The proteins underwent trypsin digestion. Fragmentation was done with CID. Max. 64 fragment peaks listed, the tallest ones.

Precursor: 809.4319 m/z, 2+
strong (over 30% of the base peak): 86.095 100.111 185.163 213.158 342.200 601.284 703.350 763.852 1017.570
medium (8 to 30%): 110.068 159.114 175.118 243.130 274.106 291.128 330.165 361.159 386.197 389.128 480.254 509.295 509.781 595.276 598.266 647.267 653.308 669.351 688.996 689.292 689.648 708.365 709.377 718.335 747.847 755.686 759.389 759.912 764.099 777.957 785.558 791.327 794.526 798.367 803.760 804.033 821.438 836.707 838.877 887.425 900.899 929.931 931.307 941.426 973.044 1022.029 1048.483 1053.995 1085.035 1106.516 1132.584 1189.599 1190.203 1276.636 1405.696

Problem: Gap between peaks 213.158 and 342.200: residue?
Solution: The gap equals 129.042 and corresponds to glutamate (E), which has a residue mass of 129.043.

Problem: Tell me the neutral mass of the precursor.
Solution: 1616.849 Da. Working: subtract the proton mass 1.00728 from the m/z, then multiply by 2.

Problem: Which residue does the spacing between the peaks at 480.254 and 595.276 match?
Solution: Here the gap is 115.022, a match for aspartate (D) with its residue mass of 115.027.

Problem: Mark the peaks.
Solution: 175.118 (y1) | 480.254 (y4) | 595.276 (y5) | 708.365 (y6) | 821.438 (y7) | 1017.570 (y9) | 509.295 (y9^2) | 1132.584 (y10) | 1189.599 (y11) | 1276.636 (y12) | 1405.696 (y13) | 703.350 (y13^2) | 213.158 (b2) | 342.200 (b3) | 601.284 (b6) | 185.163 (a2) | 330.165 (IES internal) | 389.128 (ESGD internal) | 86.095 (imm L/I)

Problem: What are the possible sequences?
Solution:
1. VIESGDPVILDFGTR (0.99)

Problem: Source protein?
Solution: Peptidase (pepQ1, I3R3A4), residues 217 to 231.